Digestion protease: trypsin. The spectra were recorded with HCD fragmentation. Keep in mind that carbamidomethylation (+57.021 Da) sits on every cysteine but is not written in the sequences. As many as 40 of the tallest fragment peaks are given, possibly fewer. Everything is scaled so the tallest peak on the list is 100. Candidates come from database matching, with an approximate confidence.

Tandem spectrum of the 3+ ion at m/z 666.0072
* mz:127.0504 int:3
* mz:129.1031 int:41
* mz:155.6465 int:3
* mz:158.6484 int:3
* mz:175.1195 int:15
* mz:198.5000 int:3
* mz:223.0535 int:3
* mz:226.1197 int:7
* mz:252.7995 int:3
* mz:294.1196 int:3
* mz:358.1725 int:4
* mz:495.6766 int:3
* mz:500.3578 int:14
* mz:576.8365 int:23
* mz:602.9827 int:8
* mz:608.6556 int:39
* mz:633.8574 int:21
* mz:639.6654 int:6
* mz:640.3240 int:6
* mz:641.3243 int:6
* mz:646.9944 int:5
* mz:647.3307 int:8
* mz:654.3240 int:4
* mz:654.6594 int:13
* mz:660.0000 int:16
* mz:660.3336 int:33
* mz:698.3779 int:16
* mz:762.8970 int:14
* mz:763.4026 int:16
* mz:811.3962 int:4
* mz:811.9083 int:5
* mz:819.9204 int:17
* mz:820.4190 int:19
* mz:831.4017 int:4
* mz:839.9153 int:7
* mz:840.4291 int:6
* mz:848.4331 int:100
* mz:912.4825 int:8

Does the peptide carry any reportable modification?
The answer is no.

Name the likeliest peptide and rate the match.
GDKGNEENPHRFDLLVR
Assignment confidence: very high, 99%

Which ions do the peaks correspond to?
y1 175.1195, y4 500.3578, y9^2 576.8365, y10^2 633.8574, y11^2 698.3779, y12^2 762.8970, y13^2 819.9204, y14^2 848.4331, y15^2 912.4825, y15^3 608.6556, y16^3 646.9944, b4 358.1725, y14-NH3^2 839.9153, precursor-H2O^3 660.0000, precursor-NH3^3 660.3336, y16^3 13C 647.3307, y12^2 13C 763.4026, y13^2 13C 820.4190